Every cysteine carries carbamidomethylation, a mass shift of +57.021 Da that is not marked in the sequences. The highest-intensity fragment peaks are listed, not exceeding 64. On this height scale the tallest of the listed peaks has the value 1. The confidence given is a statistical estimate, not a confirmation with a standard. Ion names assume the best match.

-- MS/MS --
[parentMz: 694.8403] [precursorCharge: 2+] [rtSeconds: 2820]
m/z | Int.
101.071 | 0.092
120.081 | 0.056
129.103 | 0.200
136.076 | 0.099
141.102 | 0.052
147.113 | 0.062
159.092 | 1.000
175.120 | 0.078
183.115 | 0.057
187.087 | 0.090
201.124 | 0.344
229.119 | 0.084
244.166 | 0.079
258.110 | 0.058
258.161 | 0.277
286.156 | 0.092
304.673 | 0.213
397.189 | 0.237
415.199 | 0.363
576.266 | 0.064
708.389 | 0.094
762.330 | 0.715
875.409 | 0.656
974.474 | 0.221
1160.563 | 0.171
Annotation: y1 at 147.11 | y5 at 576.27 | y7 at 762.33 | y8 at 875.41 | y9 at 974.47 | y10 at 1160.56 | b2 at 229.12 | b3 at 415.20 | y1-H2O at 129.10 | b3-H2O at 397.19 | a2 at 201.12 | internal-EQ at 258.11 | internal-VW-CO at 258.16 | internal-VW at 286.16 | immonium Q at 101.07 | immonium W at 159.09
Best candidate: EVWVIGEQGEDK 99%
Mods: none
Intensity explained: 85%
Bonds covered: 6 of 11
Protein: Ubiquitin-conjugating enzyme E2 variant 3 (UEVLD, Q8IX04)
Residues: 342-353
Organism: Homo sapiens

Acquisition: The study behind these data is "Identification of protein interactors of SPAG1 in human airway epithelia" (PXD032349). In terms of species, the sample is from Homo sapiens. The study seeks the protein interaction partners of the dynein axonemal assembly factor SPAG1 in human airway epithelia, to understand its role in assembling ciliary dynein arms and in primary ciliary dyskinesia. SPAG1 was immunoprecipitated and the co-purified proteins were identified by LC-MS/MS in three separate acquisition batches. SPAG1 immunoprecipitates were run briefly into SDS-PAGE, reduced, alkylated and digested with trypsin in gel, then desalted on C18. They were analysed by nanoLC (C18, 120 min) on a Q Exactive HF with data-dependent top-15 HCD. Digestion was done with trypsin. Acquisition details: instrument Q Exactive HF, fragmentation HCD.